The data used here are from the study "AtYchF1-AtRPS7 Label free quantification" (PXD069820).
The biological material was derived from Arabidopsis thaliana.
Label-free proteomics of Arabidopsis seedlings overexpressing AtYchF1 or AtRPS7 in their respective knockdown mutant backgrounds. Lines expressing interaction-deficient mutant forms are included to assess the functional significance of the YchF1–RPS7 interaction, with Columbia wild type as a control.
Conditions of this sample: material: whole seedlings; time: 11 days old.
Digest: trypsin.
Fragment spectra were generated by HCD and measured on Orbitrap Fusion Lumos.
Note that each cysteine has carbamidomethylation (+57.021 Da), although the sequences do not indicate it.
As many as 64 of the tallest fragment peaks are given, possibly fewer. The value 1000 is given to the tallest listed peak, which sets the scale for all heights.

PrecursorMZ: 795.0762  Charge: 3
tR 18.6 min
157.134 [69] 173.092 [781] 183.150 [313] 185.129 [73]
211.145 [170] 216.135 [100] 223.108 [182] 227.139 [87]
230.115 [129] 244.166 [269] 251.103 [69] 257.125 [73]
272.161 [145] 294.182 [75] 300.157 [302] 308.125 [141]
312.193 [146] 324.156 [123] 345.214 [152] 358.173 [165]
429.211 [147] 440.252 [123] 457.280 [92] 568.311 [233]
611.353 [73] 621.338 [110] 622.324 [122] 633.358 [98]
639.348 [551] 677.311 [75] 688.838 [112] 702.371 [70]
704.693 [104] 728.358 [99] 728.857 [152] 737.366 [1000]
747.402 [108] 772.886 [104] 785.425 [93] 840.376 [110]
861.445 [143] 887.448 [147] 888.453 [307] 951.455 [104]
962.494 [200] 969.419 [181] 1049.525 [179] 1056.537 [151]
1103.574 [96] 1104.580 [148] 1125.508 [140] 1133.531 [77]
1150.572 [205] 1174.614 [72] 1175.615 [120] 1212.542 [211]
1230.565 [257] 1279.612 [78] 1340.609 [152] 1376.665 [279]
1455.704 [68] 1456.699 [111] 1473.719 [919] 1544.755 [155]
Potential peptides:
1) TAVPITQQAPPETSTNNSSSKPK: 99%
Modifications: none
Formula: C100H167N29O38
Mass error: +1.7 ppm
Bonds covered: 13 of 22
Observed mass: 2382.207 Da
Specificity: one end was not made by the enzyme
Stretches of unproven order: T1-A2, P4-Q8, S18-K21, P22-K23
Fragment annotation:
157.134 [69](?) 173.092 [781](b2) 183.150 [313](int(PI-CO)) 185.129 [73](?)
211.145 [170](int(PI)) 216.135 [100](int(SK)) 223.108 [182](?) 227.139 [87](y2-NH3)
230.115 [129](int(TQ)) 244.166 [269](y2) 251.103 [69](?) 257.125 [73](int(QQ))
272.161 [145](b3) 294.182 [75](int(PIT-H2O)) 300.157 [302](?) 308.125 [141](?)
312.193 [146](int(PIT)) 324.156 [123](int(PPE)) 345.214 [152](?) 358.173 [165](int(TQQ))
429.211 [147](int(TQQA)) 440.252 [123](int(PITQ)) 457.280 [92](?) 568.311 [233](int(PITQQ))
611.353 [73](?) 621.338 [110](?) 622.324 [122](?) 633.358 [98](y6)
639.348 [551](int(PITQQA)) 677.311 [75](?) 688.838 [112](y13++) 702.371 [70](?)
704.693 [104](y20+++) 728.358 [99](y14-H2O++) 728.857 [152](y14-NH3++) 737.366 [1000](y14++)
747.402 [108](y7) 772.886 [104](y15++) 785.425 [93](?) 840.376 [110](?)
861.445 [143](y8) 887.448 [147](?) 888.453 [307](?) 951.455 [104](?)
962.494 [200](y9) 969.419 [181](?) 1049.525 [179](y10) 1056.537 [151](y20++)
1103.574 [96](?) 1104.580 [148](?) 1125.508 [140](?) 1133.531 [77](?)
1150.572 [205](y11) 1174.614 [72](?) 1175.615 [120](?) 1212.542 [211](?)
1230.565 [257](?) 1279.612 [78](y12) 1340.609 [152](?) 1376.665 [279](y13)
1455.704 [68](y14-H2O) 1456.699 [111](y14-NH3) 1473.719 [919](y14) 1544.755 [155](y15)